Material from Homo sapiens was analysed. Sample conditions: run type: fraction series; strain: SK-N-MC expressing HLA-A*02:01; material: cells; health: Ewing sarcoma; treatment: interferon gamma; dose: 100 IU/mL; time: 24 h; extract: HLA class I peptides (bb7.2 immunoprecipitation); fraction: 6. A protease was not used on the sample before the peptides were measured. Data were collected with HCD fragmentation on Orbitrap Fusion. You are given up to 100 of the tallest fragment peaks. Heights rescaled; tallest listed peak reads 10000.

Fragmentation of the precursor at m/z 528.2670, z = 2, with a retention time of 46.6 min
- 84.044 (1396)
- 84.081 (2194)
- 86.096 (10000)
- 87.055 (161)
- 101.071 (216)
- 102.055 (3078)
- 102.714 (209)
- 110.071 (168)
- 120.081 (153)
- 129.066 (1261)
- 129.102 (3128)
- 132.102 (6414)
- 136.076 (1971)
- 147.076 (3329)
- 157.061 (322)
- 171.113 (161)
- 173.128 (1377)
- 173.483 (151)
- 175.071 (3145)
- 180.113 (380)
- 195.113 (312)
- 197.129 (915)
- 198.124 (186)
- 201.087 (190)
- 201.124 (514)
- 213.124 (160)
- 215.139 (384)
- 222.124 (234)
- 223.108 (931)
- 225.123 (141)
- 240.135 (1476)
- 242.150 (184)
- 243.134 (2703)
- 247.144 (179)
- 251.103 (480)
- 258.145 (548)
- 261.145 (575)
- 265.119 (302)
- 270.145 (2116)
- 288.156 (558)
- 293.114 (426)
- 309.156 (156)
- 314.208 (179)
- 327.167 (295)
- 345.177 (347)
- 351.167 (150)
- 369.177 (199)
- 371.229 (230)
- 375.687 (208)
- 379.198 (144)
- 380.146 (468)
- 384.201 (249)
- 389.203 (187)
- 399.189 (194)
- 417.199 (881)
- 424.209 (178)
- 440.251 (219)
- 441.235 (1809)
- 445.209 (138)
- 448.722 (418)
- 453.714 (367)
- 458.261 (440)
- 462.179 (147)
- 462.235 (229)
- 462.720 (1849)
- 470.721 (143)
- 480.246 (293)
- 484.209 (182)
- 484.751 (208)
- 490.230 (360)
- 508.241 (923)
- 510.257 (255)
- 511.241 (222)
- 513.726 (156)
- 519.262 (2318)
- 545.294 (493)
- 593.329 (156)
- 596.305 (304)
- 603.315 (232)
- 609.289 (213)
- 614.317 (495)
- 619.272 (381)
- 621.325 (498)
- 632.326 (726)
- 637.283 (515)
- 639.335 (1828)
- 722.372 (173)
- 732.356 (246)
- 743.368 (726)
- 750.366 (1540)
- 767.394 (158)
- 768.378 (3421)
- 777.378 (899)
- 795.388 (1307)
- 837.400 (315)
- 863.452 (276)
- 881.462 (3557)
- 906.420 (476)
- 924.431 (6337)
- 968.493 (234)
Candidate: SSLEKSYEL (99%)
Molecular formula: C46H74N10O18 | Monoisotopic mass: 1054.5183 Da | Mass error: +1.1 ppm | Explained intensity: 83% | Backbone bonds with an ion: 8 of 8 | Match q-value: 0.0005 | Measured neutral mass: 1054.519 Da
Fragment annotation: {"L/I immonium": 86.096, "y1": 132.102, "b8": 924.431, "y7": 881.462, "y6": 768.378, "a2": 147.076, "b2": 175.071, "E immonium": 102.055, "y2-H2O": 243.134, "prec-H2O++": 519.262, "K-NH3 immonium": 84.081, "b3-H2O": 270.145, "Y immonium": 136.076, "b8++": 462.720, "y5": 639.335, "y7++": 441.235, "y6-H2O": 750.366, "EK-H2O internal": 240.135, "E-H2O immonium": 84.044, "SL-CO internal": 173.128, "b7": 795.388, "SY-CO internal": 223.108, "EKSY internal": 508.241, "b7-H2O": 777.378, "b4": 417.199, "b6": 632.326, "y2": 261.145, "b3": 288.156, "EK internal": 258.145, "SL internal": 201.124, "y5-H2O": 621.325, "b6-H2O": 614.317, "b5": 545.294, "SY internal": 251.103, "b8-H2O": 906.420, "SYE internal": 380.146, "SLEK internal": 458.261, "YE internal": 293.114, "b8-H2O++": 453.714, "EKS internal": 345.177, "b2-H2O": 157.061, "YE-CO internal": 265.119, "EKS-H2O internal": 327.167, "y7-H2O": 863.452, "y8": 968.493, "LEK internal": 371.229, "y4": 511.241, "y6-H2O++": 375.687, "y8++": 484.751, "b4-H2O": 399.189, "a4": 389.203, "y3": 424.209, "a7": 767.394, "KSY internal": 379.198}